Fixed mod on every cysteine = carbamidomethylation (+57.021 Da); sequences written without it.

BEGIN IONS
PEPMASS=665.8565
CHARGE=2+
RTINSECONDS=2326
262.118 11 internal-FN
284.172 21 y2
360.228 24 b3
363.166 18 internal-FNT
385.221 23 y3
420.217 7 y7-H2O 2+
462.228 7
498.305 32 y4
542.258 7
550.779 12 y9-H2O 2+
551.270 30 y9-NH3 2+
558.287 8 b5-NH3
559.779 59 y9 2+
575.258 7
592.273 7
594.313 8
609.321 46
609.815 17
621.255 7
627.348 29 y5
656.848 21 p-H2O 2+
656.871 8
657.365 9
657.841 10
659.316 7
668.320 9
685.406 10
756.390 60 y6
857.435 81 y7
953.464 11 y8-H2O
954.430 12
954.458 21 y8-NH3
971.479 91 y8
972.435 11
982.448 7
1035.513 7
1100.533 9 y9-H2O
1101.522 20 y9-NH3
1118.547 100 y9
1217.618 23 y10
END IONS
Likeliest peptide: IVFNTEELTHK (99%)
Elemental formula: C60H95N15O19 | Calculated mass: 1329.6929 Da | Mass error: +4.2 ppm | Matched intensity: 78% | Observed mass: 1329.698 Da

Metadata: The sample was prepared from Adineta vaga. Sample details: material: whole animal soluble protein extract. Digest: trypsin. For these measurements the instrument was timsTOF Pro.